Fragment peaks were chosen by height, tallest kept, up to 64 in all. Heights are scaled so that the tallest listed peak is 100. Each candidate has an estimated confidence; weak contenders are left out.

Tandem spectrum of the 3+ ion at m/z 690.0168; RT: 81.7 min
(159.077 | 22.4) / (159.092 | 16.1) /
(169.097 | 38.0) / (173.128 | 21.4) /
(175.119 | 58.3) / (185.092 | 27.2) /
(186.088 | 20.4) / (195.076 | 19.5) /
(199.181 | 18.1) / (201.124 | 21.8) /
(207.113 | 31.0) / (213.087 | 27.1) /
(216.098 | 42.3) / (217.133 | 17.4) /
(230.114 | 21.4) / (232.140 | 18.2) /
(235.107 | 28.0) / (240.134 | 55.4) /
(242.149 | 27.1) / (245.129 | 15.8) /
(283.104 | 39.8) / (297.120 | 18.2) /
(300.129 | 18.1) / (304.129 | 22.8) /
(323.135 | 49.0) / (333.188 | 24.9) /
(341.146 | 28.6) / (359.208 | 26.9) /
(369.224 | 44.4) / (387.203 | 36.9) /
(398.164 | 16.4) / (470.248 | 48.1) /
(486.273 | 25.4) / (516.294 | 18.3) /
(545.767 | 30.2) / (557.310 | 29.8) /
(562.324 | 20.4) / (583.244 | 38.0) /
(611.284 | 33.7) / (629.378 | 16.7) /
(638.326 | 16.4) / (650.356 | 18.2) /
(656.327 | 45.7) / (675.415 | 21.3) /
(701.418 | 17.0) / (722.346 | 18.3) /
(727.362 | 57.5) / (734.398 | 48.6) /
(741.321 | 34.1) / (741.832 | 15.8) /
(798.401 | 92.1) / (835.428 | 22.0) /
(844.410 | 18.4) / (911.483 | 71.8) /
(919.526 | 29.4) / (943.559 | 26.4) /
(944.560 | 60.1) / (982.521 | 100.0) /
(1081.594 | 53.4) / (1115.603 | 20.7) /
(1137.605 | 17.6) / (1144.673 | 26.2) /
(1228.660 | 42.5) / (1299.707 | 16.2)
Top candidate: ETQGNAPAAFVALAAWHTGR
Assignment confidence: 99%
Elemental formula: C92H138N28O27 | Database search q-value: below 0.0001 | Protein: xanthine dehydrogenase (MXAN_3143, Q1D7M7) | Protein positions: 725-744 | Organism: Myxococcus xanthus | Neutral mass: 2067.029 Da | Stretches of unproven order: E1-A6, P7-A8
Matched peaks:
(159.077 | 22.4) int. TG / (159.092 | 16.1) W immonium /
(169.097 | 38.0) int. AP / (173.128 | 21.4) ? /
(175.119 | 58.3) y1 / (185.092 | 27.2) ? /
(186.088 | 20.4) int. QG / (195.076 | 19.5) ? /
(199.181 | 18.1) ? / (201.124 | 21.8) ? /
(207.113 | 31.0) ? / (213.087 | 27.1) b2-H2O /
(216.098 | 42.3) ? / (217.133 | 17.4) ? /
(230.114 | 21.4) int. TQ / (232.140 | 18.2) y2 /
(235.107 | 28.0) ? / (240.134 | 55.4) int. APA /
(242.149 | 27.1) ? / (245.129 | 15.8) ? /
(283.104 | 39.8) ? / (297.120 | 18.2) ? /
(300.129 | 18.1) int. QGN / (304.129 | 22.8) ? /
(323.135 | 49.0) ? / (333.188 | 24.9) y3 /
(341.146 | 28.6) b3-H2O / (359.208 | 26.9) ? /
(369.224 | 44.4) ? / (387.203 | 36.9) int. PAAF /
(398.164 | 16.4) b4-H2O / (470.248 | 48.1) y4 /
(486.273 | 25.4) int. PAAFV / (516.294 | 18.3) ? /
(545.767 | 30.2) ? / (557.310 | 29.8) int. PAAFVA /
(562.324 | 20.4) ? / (583.244 | 38.0) b6-H2O /
(611.284 | 33.7) ? / (629.378 | 16.7) ? /
(638.326 | 16.4) ? / (650.356 | 18.2) y12++ /
(656.327 | 45.7) y5 / (675.415 | 21.3) ? /
(701.418 | 17.0) ? / (722.346 | 18.3) ? /
(727.362 | 57.5) y6 / (734.398 | 48.6) y14++ /
(741.321 | 34.1) ? / (741.832 | 15.8) ? /
(798.401 | 92.1) y7 / (835.428 | 22.0) ? /
(844.410 | 18.4) ? / (911.483 | 71.8) y8 /
(919.526 | 29.4) ? / (943.559 | 26.4) ? /
(944.560 | 60.1) ? / (982.521 | 100.0) y9 /
(1081.594 | 53.4) y10 / (1115.603 | 20.7) ? /
(1137.605 | 17.6) ? / (1144.673 | 26.2) ? /
(1228.660 | 42.5) y11 / (1299.707 | 16.2) y12

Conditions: The biological material was derived from Myxococcus xanthus DK 1622. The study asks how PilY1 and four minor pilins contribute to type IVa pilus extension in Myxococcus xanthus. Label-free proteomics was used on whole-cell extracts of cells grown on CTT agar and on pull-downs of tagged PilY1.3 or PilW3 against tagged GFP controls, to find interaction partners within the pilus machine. Sample conditions: strain: DK1622 derivative. Digestion protease: trypsin. Mass spectrometer: Q Exactive.